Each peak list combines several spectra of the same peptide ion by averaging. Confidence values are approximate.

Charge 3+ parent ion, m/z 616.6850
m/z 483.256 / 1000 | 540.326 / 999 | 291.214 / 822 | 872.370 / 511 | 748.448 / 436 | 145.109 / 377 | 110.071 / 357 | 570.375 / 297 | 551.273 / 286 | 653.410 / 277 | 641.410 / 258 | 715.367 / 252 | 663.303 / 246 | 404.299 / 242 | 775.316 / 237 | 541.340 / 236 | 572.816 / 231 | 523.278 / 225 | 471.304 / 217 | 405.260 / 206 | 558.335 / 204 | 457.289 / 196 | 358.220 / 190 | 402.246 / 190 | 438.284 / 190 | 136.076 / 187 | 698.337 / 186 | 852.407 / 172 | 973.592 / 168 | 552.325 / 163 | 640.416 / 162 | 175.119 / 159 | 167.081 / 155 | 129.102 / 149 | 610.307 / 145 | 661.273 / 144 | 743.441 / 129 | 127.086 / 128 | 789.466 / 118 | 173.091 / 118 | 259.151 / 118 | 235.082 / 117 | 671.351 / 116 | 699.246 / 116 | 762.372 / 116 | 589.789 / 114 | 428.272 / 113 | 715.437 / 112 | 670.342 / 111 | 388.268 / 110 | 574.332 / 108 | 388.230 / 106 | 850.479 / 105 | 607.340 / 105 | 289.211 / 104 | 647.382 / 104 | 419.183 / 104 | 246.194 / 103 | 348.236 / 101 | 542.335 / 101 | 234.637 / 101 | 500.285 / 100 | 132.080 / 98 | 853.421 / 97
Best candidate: [+144.1021]-NC[+57.0215]PFVIALNK[+144.1021]IDR (prob. 90%)
Fragment annotation:
m/z 483.256 / 1000 "?" | 540.326 / 999 "?" | 291.214 / 822 "?" | 872.370 / 511 "?" | 748.448 / 436 "?" | 145.109 / 377 "intact tag" | 110.071 / 357 "?" | 570.375 / 297 "?" | 551.273 / 286 "?" | 653.410 / 277 "?" | 641.410 / 258 "?" | 715.367 / 252 "?" | 663.303 / 246 "b4" | 404.299 / 242 "?" | 775.316 / 237 "?" | 541.340 / 236 "?" | 572.816 / 231 "?" | 523.278 / 225 "?" | 471.304 / 217 "?" | 405.260 / 206 "?" | 558.335 / 204 "?" | 457.289 / 196 "?" | 358.220 / 190 "?" | 402.246 / 190 "?" | 438.284 / 190 "?" | 136.076 / 187 "?" | 698.337 / 186 "?" | 852.407 / 172 "?" | 973.592 / 168 "y7" | 552.325 / 163 "?" | 640.416 / 162 "?" | 175.119 / 159 "y1" | 167.081 / 155 "?" | 129.102 / 149 "?" | 610.307 / 145 "?" | 661.273 / 144 "?" | 743.441 / 129 "?" | 127.086 / 128 "?" | 789.466 / 118 "y5" | 173.091 / 118 "?" | 259.151 / 118 "b1" | 235.082 / 117 "?" | 671.351 / 116 "?" | 699.246 / 116 "?" | 762.372 / 116 "b5" | 589.789 / 114 "?" | 428.272 / 113 "?" | 715.437 / 112 "y11^2" | 670.342 / 111 "?" | 388.268 / 110 "?" | 574.332 / 108 "?" | 388.230 / 106 "?" | 850.479 / 105 "?" | 607.340 / 105 "?" | 289.211 / 104 "?" | 647.382 / 104 "?" | 419.183 / 104 "b2" | 246.194 / 103 "?" | 348.236 / 101 "?" | 542.335 / 101 "?" | 234.637 / 101 "?" | 500.285 / 100 "?" | 132.080 / 98 "?" | 853.421 / 97 "?"

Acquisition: The sample was prepared from Plasmodium falciparum. Fragmentation mode: HCD.